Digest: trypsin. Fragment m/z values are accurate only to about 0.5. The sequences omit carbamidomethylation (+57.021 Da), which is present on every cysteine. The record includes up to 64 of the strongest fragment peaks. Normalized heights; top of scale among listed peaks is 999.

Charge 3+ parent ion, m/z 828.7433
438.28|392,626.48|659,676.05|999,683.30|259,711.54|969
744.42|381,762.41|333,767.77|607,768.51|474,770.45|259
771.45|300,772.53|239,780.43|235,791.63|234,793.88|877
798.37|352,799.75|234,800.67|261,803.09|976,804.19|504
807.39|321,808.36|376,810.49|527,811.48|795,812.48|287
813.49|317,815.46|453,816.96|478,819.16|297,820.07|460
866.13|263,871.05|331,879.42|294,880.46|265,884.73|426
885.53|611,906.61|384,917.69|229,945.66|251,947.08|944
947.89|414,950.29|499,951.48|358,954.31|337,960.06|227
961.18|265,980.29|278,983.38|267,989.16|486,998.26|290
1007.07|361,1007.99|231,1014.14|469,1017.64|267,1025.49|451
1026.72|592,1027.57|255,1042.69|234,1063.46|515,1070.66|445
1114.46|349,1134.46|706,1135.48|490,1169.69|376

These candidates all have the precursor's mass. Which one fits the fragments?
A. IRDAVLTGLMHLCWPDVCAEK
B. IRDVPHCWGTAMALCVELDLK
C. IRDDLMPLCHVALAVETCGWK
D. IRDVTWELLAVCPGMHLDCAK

(C)
How many b and y ions match? 3 for A, 5 for B, 16 for C and 5 for D.

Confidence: confident, 99%
Peaks accounted for:
b10^2+: 626.48
b11^2+: 676.05
b12^2+: 711.54
b6: 744.42
b13^2+: 767.77
y6: 780.43
y15^2+: 871.05
y7: 879.42
b16^2+: 917.69
y8: 950.29
y8 M+1: 951.48
b8: 954.31
y9: 1063.46
b9: 1114.46
y10: 1134.46
y10 M+1: 1135.48
b20^2+: 1169.69